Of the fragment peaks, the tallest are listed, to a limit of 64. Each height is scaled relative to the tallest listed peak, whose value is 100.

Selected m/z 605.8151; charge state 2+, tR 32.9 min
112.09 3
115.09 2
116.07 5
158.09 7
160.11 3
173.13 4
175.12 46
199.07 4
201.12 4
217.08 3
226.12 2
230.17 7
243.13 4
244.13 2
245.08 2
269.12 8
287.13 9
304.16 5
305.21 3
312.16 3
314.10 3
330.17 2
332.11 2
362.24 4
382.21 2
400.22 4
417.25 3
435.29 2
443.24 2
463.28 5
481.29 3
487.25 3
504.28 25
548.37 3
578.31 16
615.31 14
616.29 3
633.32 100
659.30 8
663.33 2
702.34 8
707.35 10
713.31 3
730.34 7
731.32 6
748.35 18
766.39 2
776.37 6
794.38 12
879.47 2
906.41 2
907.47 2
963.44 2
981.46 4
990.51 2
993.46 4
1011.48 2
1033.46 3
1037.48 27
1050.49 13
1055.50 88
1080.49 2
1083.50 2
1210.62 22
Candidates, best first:
1) (+304.21)-GTN(+0.98)ESLER (99%)
Mods: a TMTpro tag on the N-terminus and deamidation on N3
Chemical formula: C43[13C]7H84N12[15N]2O20
Calculated monoisotopic mass: 1209.6162 Da
Cleavages seen: 7 of 7
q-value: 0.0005
Neutral mass: 1209.616 Da
Fragment ions: 112.09 = imm(R-NH3), 158.09 = y1-NH3, 173.13 = internal SL-CO, 175.12 = y1, 199.07 = internal TN(+0.98)-H2O, 201.12 = internal SL, 217.08 = internal TN(+0.98), 243.13 = internal LE, 244.13 = y4-NH3^2+, 245.08 = internal N(+0.98)E, 287.13 = y2-NH3, 304.16 = y2, 305.21 = intact tag, 312.16 = internal ESL-H2O, 314.10 = internal N(+0.98)ES-H2O, 330.17 = internal ESL, 332.11 = internal N(+0.98)ES, 362.24 = b1, 400.22 = y3-NH3, 417.25 = y3, 435.29 = a2, 463.28 = b2, 487.25 = y4-NH3, 504.28 = y4, 578.31 = b3, 615.31 = y5-H2O, 616.29 = y5-NH3, 633.32 = y5, 707.35 = b4, 730.34 = y6-H2O, 731.32 = y6-NH3, 748.35 = y6, 766.39 = a5, 776.37 = b5-H2O, 794.38 = b5, 879.47 = a6, 907.47 = b6, 1210.62 = precursor

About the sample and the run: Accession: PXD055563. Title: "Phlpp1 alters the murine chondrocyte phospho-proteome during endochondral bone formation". Species sampled: Mus musculus. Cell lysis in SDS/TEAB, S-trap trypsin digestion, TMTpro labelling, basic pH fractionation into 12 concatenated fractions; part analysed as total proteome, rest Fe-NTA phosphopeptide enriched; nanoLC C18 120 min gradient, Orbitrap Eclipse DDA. Experimental condition: material: chondrocytes; extract: total protein (unenriched); fraction: 06. Protein cleavage by trypsin.